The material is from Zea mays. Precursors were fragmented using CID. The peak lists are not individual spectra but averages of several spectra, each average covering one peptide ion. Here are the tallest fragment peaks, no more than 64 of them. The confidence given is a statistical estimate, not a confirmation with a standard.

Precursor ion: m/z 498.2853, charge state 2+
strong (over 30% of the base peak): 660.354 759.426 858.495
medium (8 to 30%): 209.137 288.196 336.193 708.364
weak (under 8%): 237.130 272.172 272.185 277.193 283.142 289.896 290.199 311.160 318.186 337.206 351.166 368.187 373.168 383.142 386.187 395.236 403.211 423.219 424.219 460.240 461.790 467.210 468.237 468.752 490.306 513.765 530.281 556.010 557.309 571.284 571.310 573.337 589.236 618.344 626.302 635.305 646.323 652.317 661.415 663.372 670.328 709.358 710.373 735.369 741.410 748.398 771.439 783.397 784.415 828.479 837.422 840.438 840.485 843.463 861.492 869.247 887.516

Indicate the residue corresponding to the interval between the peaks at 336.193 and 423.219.
They sit 87.026 apart, and that matches serine (S) (residue mass 87.032).

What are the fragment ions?
y2 +LR	288.196
y3 +D	403.211
y4 +G	460.240
y5 +L	573.337
y6 +S	660.354
y7 +V	759.426
y8 +V	858.495
b2 +HV	237.130
b3 +V	336.193
b4 +S	423.219
b7 +LGD	708.364
y3-NH3	386.187
y7-H2O	741.410
y8-H2O	840.485
b3-H2O	318.186
a2	209.137
a4	395.236
internal SLGD	373.168
b7 isotope	709.358
b7 2nd isotope	710.373

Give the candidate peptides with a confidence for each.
{"HVVSLGDLR": "almost certain"}

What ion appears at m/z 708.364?
m/z 708.364: b7, the first 7 residues (HVVSLGD), charge 1+.

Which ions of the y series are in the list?
y2, y3, y4, y5, y6, y7 and y8.

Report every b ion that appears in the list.
b2, b3, b4 and b7.